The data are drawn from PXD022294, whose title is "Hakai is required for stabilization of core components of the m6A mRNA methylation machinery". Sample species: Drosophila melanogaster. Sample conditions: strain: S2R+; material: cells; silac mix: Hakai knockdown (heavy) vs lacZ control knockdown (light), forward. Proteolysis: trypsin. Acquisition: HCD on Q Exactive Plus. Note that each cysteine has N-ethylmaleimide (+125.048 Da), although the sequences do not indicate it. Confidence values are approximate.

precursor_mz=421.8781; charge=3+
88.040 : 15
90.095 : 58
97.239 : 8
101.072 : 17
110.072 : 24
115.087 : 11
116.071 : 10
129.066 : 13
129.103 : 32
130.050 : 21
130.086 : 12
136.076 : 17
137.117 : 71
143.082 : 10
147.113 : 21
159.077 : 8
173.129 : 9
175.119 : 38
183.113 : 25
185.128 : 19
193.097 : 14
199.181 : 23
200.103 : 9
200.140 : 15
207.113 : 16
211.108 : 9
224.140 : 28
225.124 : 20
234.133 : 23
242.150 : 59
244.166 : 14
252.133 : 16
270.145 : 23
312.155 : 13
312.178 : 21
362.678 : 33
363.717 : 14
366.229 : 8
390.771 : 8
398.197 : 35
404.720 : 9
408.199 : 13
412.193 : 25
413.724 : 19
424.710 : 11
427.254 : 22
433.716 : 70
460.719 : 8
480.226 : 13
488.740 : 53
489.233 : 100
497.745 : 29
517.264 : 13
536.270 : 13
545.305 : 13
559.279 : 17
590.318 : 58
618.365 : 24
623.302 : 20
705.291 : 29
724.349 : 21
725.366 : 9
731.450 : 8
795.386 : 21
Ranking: {"[+42.0106]-NLQAATSSHHR": 0.85}
Formula: C51H82N20O18
Precursor mass error: +0.7 ppm
Matched intensity: 44%
Bond coverage: 9 of 10
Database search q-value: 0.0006
Neutral mass: 1262.612 Da
Order not fixed by the main ion series: N1-L2
Fragment matches: Imm-Q (101.072), Imm-H (110.072), int AA-CO (115.087), a1+ (129.066), int AA (143.082), y1+ (175.119), int QA (200.103), y3++ (225.124), a2+ (242.150), b2-H2O+ (252.133), b2+ (270.145), y5++ (312.155), y2+ (312.178), y6++ (362.678), y8-H2O++ (424.710), y8++ (433.716), y9-H2O++ (488.740), y9-NH3++ (489.233), y9++ (497.745), y4+ (536.270), y5+ (623.302), y6+ (724.349), y7+ (795.386)